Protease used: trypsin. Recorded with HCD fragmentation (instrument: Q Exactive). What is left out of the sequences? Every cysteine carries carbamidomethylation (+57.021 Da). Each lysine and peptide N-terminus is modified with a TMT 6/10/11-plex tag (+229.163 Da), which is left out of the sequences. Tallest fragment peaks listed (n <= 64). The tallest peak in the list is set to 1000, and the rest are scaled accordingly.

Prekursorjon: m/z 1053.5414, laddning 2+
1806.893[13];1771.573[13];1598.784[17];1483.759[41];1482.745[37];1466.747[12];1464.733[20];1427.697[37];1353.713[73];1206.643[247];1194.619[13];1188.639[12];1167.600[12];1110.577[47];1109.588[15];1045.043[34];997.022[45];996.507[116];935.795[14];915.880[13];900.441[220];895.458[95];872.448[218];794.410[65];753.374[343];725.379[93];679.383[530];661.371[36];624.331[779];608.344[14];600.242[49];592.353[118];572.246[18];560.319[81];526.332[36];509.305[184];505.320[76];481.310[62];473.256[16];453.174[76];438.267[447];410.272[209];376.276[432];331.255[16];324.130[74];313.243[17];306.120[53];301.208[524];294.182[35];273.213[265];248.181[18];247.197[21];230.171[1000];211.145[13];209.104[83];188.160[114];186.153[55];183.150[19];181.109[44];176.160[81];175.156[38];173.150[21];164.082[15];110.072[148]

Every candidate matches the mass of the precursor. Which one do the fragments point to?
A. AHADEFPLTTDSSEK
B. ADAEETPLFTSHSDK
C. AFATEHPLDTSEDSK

Chosen: A (AHADEFPLTTDSSEK). The matched b and y ions number 19 for A, 2 for B and 4 for C.

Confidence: 99%
Peak assignments: y1 +K (376.276); y2 +E (505.320); y3 +S (592.353); y4 +S (679.383); y5 +D (794.410); y6 +T (895.458); y7 +T (996.507); y8 +L (1109.588); y9 +P (1206.643); y10 +F (1353.713); y11 +E (1482.745); b1 +A (301.208); b2 +H (438.267); b3 +A (509.305); b4 +D (624.331); b5 +E (753.374); b6 +F (900.441); b8 +PL (1110.577); b11 +TTD (1427.697); y4-H2O (661.371); y9-H2O (1188.639); y11-H2O (1464.733); a1 (273.213); a2 (410.272); a3 (481.310); a5 (725.379); a6 (872.448); internal HA-CO (181.109); internal PL-CO (183.150); internal HA (209.104); internal PL (211.145); internal HAD (324.130); internal HADE (453.174); Imm-H (110.072); intact tag (230.171); y11 iso1 (1483.759)